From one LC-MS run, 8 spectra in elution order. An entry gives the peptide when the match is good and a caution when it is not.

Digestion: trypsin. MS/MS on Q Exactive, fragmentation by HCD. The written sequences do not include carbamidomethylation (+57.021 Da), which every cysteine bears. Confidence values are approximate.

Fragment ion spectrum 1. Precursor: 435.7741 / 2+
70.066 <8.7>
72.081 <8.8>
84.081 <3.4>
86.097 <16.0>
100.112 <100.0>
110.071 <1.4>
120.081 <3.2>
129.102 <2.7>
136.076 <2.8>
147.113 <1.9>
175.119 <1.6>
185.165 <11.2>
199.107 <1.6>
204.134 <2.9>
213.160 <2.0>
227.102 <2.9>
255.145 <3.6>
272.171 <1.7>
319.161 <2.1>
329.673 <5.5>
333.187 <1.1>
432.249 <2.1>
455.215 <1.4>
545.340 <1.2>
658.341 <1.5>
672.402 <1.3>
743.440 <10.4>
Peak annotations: nothing assigned
Matches: none found

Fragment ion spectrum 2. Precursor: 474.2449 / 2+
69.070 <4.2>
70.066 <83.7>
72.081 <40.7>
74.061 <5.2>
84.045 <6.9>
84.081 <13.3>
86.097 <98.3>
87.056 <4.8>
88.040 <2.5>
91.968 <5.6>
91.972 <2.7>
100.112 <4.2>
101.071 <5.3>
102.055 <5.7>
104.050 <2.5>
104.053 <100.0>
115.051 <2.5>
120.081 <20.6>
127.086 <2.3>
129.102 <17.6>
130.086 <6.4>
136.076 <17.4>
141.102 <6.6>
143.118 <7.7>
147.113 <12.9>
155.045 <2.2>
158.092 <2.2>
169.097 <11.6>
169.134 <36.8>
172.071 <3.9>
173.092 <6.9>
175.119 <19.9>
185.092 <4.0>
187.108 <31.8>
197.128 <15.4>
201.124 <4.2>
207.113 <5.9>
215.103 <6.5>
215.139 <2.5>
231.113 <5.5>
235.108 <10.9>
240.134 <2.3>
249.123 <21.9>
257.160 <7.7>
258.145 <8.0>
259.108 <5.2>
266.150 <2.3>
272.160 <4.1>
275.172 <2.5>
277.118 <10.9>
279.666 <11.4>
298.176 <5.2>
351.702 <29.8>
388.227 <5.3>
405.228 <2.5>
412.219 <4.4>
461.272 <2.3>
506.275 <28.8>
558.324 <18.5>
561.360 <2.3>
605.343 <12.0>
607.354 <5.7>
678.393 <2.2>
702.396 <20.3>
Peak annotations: 70.07 is immonium P; 72.08 is immonium V; 74.06 is immonium T; 87.06 is a2; 104.05 is immonium M; 115.05 is b2; 158.09 is y1-NH3; 169.13 is internal PV-CO; 175.12 is y1; 197.13 is internal PV; 201.12 is internal VT; 257.16 is y2-NH3; 298.18 is internal PVT; 351.70 is y6^2; 405.23 is y3; 506.28 is y4; 605.34 is y5; 702.40 is y6
Matches: {"GGMPVTMVR": "95%"}
Stretches of unproven order: M7-V8

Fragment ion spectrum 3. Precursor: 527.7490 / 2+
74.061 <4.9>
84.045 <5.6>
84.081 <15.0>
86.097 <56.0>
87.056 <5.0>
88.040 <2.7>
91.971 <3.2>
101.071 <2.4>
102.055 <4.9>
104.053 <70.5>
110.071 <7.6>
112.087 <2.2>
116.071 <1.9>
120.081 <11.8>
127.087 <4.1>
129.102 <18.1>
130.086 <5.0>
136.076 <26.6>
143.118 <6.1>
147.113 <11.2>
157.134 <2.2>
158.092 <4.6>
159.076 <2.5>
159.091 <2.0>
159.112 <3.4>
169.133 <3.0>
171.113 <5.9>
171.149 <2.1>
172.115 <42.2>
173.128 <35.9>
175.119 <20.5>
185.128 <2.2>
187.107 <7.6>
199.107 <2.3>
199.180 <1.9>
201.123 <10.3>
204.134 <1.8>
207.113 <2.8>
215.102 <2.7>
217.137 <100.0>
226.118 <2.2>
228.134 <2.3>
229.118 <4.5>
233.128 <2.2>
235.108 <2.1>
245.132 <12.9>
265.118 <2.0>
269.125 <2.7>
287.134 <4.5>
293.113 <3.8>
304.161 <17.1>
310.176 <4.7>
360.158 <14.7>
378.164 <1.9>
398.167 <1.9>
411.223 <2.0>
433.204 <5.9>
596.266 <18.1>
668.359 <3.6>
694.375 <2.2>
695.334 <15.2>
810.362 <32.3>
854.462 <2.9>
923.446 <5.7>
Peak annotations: 84.05 is immonium E-H2O; 86.10 is immonium L/I; 88.04 is immonium D; 102.06 is immonium E; 104.05 is immonium M; 112.09 is immonium R-NH3; 136.08 is immonium Y; 158.09 is y1-NH3; 175.12 is y1; 201.12 is internal ID-CO; 217.14 is a2; 229.12 is internal ID; 245.13 is b2; 265.12 is internal EY-CO; 287.13 is y2-NH3; 293.11 is internal EY; 304.16 is y2; 360.16 is b3; 695.33 is y5; 810.36 is y6; 923.45 is y7
Matches: {"MIDEYVER": "70%", "other": "30%"}

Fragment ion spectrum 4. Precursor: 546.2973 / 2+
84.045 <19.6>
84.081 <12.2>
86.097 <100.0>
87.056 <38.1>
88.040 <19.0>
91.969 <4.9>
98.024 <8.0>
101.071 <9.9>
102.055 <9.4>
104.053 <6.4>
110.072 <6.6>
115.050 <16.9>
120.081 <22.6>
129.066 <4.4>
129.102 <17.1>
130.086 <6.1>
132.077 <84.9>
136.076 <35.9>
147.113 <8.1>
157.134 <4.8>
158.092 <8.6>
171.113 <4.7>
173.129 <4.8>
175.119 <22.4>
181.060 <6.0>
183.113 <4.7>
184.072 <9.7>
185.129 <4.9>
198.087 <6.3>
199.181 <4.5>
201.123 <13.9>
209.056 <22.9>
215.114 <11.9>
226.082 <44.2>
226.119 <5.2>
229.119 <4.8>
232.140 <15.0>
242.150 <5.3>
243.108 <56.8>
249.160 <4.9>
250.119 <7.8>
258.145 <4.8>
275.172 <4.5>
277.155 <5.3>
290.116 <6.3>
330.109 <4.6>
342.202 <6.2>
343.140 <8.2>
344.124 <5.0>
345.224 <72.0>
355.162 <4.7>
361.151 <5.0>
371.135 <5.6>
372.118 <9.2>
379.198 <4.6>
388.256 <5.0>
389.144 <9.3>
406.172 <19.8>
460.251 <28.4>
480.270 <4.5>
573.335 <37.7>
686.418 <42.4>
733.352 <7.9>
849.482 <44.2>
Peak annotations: 84.05 is immonium E-H2O; 86.10 is immonium L/I; 87.06 is a1; 101.07 is immonium Q; 102.06 is immonium E; 136.08 is immonium Y; 158.09 is y1-NH3; 171.11 is internal LG; 175.12 is y1; 215.11 is a2; 226.08 is b2-NH3; 232.14 is y2; 243.11 is b2; 342.20 is internal VLE; 345.22 is y3; 389.14 is b3-NH3; 406.17 is b3; 480.27 is y8-H2O^2; 686.42 is y6; 849.48 is y7
Matches: {"NQYVLELGR": "75%", "other": "25%"}

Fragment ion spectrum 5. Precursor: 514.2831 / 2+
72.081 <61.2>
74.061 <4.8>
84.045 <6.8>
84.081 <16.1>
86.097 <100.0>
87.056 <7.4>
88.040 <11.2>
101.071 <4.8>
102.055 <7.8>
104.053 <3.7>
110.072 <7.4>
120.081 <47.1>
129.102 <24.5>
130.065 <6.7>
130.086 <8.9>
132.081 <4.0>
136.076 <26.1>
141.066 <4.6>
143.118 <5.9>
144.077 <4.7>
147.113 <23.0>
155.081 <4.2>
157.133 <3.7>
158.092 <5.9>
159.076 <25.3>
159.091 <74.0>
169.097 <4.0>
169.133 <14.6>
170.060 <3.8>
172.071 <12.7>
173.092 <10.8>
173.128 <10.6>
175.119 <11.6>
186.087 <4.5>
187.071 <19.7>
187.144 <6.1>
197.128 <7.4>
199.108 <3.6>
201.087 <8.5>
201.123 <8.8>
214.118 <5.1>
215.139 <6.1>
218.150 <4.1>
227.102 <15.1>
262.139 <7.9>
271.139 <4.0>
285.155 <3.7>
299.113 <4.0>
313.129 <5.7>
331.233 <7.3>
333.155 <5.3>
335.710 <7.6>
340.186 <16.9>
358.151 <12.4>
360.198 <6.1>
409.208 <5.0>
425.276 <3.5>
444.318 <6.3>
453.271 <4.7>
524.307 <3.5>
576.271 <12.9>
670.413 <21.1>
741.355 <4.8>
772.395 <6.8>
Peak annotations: 84.05 is immonium E-H2O; 84.08 is immonium K-NH3; 86.10 is immonium L/I; 87.06 is a1; 102.06 is immonium E; 129.10 is y1-H2O; 130.09 is y1-NH3; 144.08 is a2; 147.11 is y1; 159.09 is immonium W; 172.07 is b2; 201.12 is y2-NH3; 218.15 is y2; 331.23 is y3; 335.71 is y6^2; 340.19 is internal PEI; 358.15 is b3; 444.32 is y4; 453.27 is internal PEIL; 524.31 is internal PEILA; 670.41 is y6
Matches: {"NGWPEILAK": "90%"}
Stretches of unproven order: N1-G2, P4-E5

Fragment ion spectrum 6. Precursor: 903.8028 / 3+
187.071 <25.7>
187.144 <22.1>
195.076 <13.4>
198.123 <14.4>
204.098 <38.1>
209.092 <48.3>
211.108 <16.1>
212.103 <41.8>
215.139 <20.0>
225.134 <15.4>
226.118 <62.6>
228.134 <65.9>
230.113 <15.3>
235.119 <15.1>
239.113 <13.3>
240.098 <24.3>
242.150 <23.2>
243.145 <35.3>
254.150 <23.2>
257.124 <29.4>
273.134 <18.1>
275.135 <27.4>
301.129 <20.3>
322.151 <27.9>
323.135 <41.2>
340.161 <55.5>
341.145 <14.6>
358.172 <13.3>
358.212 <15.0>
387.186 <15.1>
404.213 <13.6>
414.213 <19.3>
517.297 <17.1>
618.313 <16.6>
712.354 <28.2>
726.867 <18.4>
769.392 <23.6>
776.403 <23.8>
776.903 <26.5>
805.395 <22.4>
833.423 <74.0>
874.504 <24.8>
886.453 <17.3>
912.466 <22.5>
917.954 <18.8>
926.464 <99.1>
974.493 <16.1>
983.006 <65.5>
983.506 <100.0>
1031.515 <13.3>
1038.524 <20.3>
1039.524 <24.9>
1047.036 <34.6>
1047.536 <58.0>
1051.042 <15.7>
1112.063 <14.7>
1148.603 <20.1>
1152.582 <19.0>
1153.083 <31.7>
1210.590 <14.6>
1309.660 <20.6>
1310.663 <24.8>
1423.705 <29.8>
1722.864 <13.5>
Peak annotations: 211.11 is b2-NH3; 228.13 is b2; 387.19 is y3-NH3; 404.21 is y3; 414.21 is b3; 517.30 is y4; 769.39 is y13^2; 874.50 is y7; 886.45 is y15^2; 1031.52 is b19-H2O^2; 1148.60 is y21^2; 1310.66 is y11
Matches: {"LNWPVGIGTPHVQDASYPFLIQEK": "90%"}
Stretches of unproven order: L1-N2, P4-T9, P10-H11, V12-Q13, D14-Y17, P18-L20, Q22-K24

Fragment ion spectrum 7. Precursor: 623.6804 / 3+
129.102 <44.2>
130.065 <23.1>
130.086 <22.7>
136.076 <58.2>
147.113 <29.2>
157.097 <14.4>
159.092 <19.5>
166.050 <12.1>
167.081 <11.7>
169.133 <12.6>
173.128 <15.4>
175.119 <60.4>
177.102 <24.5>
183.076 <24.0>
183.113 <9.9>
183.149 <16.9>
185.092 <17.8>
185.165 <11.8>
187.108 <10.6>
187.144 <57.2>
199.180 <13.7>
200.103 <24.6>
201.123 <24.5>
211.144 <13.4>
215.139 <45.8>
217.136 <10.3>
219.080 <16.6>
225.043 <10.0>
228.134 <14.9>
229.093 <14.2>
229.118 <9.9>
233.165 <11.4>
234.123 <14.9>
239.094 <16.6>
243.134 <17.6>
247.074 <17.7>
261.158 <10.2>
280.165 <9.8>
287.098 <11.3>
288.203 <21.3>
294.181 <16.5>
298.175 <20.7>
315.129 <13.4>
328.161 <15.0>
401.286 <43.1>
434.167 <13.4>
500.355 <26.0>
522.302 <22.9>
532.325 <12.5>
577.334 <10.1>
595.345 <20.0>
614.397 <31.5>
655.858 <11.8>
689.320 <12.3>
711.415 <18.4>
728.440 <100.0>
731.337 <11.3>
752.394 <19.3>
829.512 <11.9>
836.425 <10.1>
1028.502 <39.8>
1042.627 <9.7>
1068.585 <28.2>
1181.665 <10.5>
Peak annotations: 175.12 is y1; 183.15 is a2; 211.14 is b2; 280.17 is b3-H2O; 287.10 is internal GND; 288.20 is y2; 298.18 is b3; 328.16 is internal NNV; 401.29 is y3; 434.17 is internal FGND; 500.36 is y4; 577.33 is b6-H2O; 595.35 is b6; 614.40 is y5; 711.42 is y6-NH3; 728.44 is y6; 1028.50 is b10
Matches: {"LPSPSLFGNDINNVLLR": "99%"}
Stretches of unproven order: L1-P2, P4-L6, F7-D10

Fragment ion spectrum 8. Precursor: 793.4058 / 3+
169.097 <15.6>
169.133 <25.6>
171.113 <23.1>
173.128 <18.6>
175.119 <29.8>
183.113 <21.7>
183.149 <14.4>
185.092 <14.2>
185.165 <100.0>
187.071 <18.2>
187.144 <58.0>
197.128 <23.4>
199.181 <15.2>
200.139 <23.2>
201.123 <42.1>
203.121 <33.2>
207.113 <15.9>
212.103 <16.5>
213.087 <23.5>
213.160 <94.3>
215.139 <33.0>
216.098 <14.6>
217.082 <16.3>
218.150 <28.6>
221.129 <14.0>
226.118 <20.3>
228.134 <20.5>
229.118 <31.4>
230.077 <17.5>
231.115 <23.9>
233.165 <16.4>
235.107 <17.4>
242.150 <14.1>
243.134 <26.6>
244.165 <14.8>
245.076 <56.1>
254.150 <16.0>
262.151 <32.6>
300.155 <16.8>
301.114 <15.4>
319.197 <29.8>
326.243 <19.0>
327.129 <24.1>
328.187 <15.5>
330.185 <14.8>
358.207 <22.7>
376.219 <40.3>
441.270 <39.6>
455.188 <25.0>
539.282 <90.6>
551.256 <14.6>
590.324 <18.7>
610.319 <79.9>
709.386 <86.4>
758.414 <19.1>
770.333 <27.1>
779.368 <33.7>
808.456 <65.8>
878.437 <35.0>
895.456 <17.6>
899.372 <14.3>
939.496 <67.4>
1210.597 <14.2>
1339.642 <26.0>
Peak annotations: nothing assigned
Matches: none found